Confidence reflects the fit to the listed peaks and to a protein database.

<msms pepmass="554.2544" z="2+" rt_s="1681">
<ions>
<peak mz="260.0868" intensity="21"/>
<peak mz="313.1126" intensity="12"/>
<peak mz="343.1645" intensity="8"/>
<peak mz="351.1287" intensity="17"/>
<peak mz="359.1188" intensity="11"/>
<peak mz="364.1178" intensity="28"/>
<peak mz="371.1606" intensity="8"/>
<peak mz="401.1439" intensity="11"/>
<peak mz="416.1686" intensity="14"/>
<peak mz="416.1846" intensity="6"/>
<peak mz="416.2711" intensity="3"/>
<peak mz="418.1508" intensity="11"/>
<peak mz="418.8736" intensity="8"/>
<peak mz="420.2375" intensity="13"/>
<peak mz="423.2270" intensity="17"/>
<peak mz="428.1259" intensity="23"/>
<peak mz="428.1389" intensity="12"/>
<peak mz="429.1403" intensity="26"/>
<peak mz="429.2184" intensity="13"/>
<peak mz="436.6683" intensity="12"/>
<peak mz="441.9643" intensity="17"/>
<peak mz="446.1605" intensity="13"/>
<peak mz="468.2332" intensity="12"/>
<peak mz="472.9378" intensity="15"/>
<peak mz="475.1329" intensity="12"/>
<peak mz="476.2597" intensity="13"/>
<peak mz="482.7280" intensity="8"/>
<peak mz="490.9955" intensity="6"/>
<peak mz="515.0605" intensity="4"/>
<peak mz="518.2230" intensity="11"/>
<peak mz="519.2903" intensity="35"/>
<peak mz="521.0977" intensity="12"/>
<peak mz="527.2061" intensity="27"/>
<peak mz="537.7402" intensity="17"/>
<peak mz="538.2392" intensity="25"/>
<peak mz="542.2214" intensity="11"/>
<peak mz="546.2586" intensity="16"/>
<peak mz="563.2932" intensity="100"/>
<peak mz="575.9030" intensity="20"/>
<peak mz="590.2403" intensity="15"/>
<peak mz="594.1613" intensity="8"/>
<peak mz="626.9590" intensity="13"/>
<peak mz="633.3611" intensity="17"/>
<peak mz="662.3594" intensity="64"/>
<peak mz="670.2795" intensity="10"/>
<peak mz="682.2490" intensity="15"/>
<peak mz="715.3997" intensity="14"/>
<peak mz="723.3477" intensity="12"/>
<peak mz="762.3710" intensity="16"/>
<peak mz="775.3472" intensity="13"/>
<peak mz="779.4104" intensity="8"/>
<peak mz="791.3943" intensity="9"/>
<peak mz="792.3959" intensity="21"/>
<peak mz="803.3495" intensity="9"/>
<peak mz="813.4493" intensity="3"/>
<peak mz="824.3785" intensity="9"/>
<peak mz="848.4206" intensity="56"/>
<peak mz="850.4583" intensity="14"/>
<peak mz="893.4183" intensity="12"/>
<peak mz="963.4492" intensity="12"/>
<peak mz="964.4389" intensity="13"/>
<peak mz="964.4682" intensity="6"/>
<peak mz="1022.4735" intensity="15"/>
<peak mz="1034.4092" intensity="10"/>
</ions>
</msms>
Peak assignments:
563.2932 y5
662.3594 y6
848.4206 y8
527.2061 b6-H2O
260.0868 b3
546.2586 y5-NH3
476.2597 y4
428.1389 b5-H2O
963.4492 y9
359.1188 internal GDGE
791.3943 y7
Candidate: SGDGEVSGLMR
Confidence in the match: near certain, 99%
Monoisotopic mass: 1106.5026 Da
Error: -7.6 ppm
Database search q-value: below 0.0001
Protein: Transcription intermediary factor 1-beta (TRIM28, E1BJG5)
Location: 476-486
Measured neutral mass: 1106.494 Da

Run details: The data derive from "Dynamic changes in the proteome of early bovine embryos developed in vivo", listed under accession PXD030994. Organism: Bos taurus. Recorded for this sample: strain: Holstein (donor dams); material: pooled embryos; setting: developed in vivo; time: blastocyst. The proteins underwent trypsin digestion. The measurements were made on timsTOF Pro.